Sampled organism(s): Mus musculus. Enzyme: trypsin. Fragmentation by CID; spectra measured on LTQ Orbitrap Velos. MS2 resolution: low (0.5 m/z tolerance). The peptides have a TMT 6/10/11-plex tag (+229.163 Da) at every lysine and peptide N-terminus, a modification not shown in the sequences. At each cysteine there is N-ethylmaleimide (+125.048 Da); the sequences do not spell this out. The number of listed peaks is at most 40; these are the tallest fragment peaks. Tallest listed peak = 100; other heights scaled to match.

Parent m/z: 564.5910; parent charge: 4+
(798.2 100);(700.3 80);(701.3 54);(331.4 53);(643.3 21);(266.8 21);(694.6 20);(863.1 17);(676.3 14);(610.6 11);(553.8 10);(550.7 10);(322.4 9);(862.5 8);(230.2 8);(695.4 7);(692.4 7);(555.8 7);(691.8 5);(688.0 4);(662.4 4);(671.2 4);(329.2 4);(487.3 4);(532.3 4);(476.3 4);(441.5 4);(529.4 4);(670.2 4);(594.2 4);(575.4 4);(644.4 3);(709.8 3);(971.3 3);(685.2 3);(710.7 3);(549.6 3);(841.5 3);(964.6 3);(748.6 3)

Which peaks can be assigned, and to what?
266.8 = y2++, 329.2 = b1, 331.4 = y3++, 476.3 = b2, 532.3 = y2, 575.4 = b3, 610.6 = b7++, 643.3 = y3-H2O or y12+++, 662.4 = b4, 694.6 = b12+++, 798.2 = b10++, 862.5 = b6 or b11++

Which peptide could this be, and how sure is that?
VFVSVTKYPDEKR (99%)

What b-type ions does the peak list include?
b1, b2, b3, b4, b7, b10 and b12.

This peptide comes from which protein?
Ceramide synthase 5 (Cers5, Q9D6K9), residues 95 to 107.